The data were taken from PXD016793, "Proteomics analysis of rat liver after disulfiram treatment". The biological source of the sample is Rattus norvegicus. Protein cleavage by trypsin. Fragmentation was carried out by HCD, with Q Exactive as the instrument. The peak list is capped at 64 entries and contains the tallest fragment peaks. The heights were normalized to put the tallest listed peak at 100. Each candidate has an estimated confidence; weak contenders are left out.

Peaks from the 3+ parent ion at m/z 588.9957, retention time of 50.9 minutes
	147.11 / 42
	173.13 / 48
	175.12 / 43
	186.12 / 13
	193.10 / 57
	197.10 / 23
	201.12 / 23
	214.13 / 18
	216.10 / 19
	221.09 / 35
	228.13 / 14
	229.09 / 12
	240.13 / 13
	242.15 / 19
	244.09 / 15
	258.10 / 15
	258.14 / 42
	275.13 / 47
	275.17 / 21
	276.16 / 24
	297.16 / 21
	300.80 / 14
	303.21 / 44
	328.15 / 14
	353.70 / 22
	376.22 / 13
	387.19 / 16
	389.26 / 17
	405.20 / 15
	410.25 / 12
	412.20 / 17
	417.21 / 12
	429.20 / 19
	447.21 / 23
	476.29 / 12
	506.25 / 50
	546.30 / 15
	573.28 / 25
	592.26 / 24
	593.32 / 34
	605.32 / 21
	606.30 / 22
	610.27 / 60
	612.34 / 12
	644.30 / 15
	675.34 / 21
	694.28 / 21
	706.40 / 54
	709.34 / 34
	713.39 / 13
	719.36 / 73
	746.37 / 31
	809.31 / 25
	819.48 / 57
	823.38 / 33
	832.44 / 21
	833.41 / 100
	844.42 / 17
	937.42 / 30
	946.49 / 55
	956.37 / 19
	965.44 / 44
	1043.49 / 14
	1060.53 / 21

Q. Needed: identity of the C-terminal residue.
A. That is arginine (R).

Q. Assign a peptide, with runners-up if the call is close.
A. ARHEVLLISAEQDKR
P(correct): 99%

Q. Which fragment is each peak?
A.
y1: 175.12
y2: 303.21
y4: 546.30
y5: 675.34
y6: 746.37
y7: 833.41
y7++: 417.21
y8: 946.49
b5: 593.32
b5++: 297.16
b6: 706.40
b6++: 353.70
b7: 819.48
b7++: 410.25

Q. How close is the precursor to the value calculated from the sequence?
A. Expected m/z 588.9954; deviation +0.6 ppm.